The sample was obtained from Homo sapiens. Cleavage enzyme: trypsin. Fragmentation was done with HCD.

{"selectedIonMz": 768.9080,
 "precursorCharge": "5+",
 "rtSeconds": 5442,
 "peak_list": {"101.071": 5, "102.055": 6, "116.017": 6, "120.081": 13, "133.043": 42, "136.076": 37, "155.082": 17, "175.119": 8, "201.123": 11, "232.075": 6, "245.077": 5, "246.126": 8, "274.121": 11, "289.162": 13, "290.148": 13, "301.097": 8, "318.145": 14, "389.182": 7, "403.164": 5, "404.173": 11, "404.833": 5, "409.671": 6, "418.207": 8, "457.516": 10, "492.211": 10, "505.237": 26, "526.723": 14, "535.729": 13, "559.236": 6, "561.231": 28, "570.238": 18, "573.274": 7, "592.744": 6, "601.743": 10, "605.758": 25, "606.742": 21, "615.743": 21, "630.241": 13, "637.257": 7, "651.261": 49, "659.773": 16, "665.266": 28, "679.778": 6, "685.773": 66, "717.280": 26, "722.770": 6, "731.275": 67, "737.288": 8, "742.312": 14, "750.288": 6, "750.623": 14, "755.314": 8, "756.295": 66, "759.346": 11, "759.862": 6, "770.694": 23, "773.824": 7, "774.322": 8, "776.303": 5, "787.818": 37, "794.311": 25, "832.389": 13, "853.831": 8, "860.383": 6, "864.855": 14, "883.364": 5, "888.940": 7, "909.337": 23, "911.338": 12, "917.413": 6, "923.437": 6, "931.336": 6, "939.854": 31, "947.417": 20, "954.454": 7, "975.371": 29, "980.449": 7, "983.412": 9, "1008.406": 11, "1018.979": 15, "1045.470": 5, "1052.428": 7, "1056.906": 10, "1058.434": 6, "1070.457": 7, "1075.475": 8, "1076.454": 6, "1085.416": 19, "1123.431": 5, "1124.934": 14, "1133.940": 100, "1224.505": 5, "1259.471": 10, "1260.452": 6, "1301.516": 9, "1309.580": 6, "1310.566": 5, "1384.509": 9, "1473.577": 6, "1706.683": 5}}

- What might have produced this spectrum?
  C(+57.02)VHHGGSTFSC(+57.02)AC(+57.02)LPGYAGDGHQC(+57.02)TDVDEC(+57.02)SENR
How sure: very high
Could also be: none

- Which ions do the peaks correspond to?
  immonium Q = 101.07; immonium E = 102.06; immonium F = 120.08; a1 = 133.04; immonium Y = 136.08; internal PG = 155.08; y1 = 175.12; internal C(+57.02)A = 232.08; internal DE = 245.08; internal C(+57.02)L-28 = 246.13; internal C(+57.02)L = 274.12; y2 = 289.16; internal PGY = 318.15; internal PGYA = 389.18; b8-18(2+) = 409.67; y3 = 418.21; b9(2+) = 492.21; y4 = 505.24; b10-18(2+) = 526.72; b10(2+) = 535.73; internal PGYAGD = 561.23; b11-18(2+) = 606.74; b11(2+) = 615.74; b12(2+) = 651.26; y5 = 665.27; b13(2+) = 731.28; y20(3+) = 756.30; y6-18 = 776.30; b14(2+) = 787.82; y6 = 794.31; y14(2+) = 853.83; b16(2+) = 864.86; y7 = 909.34; y15(2+) = 911.34; y16-17(2+) = 931.34; y16(2+) = 939.85; y17(2+) = 975.37; b9 = 983.41; y8 = 1008.41; b10-18 = 1052.43; y18(2+) = 1056.91; b10 = 1070.46; y19(2+) = 1085.42; y9 = 1123.43; y20-18(2+) = 1124.93; y20(2+) = 1133.94; b12 = 1301.52; y11 = 1384.51

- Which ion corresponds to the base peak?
  The annotation at m/z 1133.940 is y20(2+), which stands for the last 20 residues (PGYAGDGHQCTDVDECSENR), charge 2+.

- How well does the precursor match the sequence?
  Calculated m/z 768.9048 implies an error of +4.2 ppm.

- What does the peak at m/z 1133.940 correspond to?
  Peak m/z 1133.940 -> y20(2+): the last 20 residues (PGYAGDGHQCTDVDECSENR), charge 2+.

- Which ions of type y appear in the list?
  y1, y2, y3, y4, y5, y6, y7, y8, y9, y11, y14, y15, y16, y17, y18, y19 and y20.